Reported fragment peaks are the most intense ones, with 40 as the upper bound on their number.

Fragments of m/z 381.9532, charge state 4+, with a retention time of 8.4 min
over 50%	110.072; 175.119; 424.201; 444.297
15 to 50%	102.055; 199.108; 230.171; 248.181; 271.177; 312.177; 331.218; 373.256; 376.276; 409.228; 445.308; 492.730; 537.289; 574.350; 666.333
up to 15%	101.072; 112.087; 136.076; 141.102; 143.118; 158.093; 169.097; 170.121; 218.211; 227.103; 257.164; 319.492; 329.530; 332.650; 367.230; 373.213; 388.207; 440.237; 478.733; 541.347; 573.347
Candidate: (+229.16)-RC(+57.02)GEDHPAVVR [98%]
Mods: a TMT 6/10/11-plex tag on the N-terminus and carbamidomethylation on C2 | Formula: C60[13C]4H106N21[15N]O19S | Mass error: +0.5 ppm | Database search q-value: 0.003 | Protein: HIRA interacting protein 3 (Hirip3, E9PSX7) | Position in protein: 410-420 | Neutral mass: 1523.784 Da | Order not shown by the fragments: R1-D5
What each peak is:
ion	m/z
y1+	175.119
y3+	373.256
y4+	444.297
y5+	541.347
y5++	271.177
b5++	424.201
b6++	492.730
y1-NH3+	158.093
y2-NH3+	257.164
int PA-CO	141.102
int PA	169.097
E immonium	102.055
H immonium	110.072
R-NH3 immonium	112.087
cleaved tag	230.171

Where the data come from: Source organism: Rattus norvegicus. The study asks how gonadotropin-releasing hormone (GnRH) stimulation changes protein abundance and protein phosphorylation in the rat adenohypophysis, in relation to FSH synthesis and secretion. Male rats received a GnRH analog (gonadorelin) or served as negative controls, three pooled replicates per group. Samples were TMT-labelled, combined, fractionated by high-pH HPLC and analysed for the proteome and an IMAC-enriched phosphoproteome. Sample details: material: adenohypophysis; multiplexed conditions: negative control and GnRH (gonadorelin) treated. The protein sample was treated with trypsin for digestion. Fragmentation: HCD; instrument: Q Exactive HF.